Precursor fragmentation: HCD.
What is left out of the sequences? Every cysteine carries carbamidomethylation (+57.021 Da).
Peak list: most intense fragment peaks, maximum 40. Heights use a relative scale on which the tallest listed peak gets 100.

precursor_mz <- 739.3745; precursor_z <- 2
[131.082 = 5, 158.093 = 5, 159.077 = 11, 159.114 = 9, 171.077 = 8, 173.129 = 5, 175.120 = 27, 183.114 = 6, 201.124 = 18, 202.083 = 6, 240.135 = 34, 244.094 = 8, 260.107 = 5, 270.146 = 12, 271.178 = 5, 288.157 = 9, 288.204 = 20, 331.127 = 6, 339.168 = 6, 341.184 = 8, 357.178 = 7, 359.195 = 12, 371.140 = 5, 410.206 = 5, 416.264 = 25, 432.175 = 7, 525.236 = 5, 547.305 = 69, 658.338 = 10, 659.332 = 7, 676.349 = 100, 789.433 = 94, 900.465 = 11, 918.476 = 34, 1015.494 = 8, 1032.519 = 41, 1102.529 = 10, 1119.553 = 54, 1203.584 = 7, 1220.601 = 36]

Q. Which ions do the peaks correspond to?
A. y1 (175.120); y2 (288.204); y3 (416.264); y4 (547.305); y5 (676.349); y6 (789.433); y7 (918.476); y8 (1032.519); y9 (1119.553); y10 (1220.601); b2 (159.077); b4 (359.195); y1-NH3 (158.093); y2-NH3 (271.178); y5-H2O (658.338); y7-H2O (900.465); y8-NH3 (1015.494); y9-NH3 (1102.529); y10-NH3 (1203.584); b3-H2O (240.135); b4-H2O (341.184); a2 (131.082); int(VT-CO) (173.129); int(VT-H2O) (183.114); int(VT) (201.124); int(SN) (202.083); int(NE) (244.094); int(MQ) (260.107); int(SVT-H2O) (270.146); int(SVT) (288.157); int(SNE) (331.127); int(NEI-H2O) (339.168); int(NEI) (357.178); int(TSNE) (432.175)

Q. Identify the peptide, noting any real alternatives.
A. {"ASVTSNEIEMQLR": "very high"}

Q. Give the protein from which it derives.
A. Centrosomal protein of 76 kDa (CEP76, Q8TAP6), residues 521 to 533.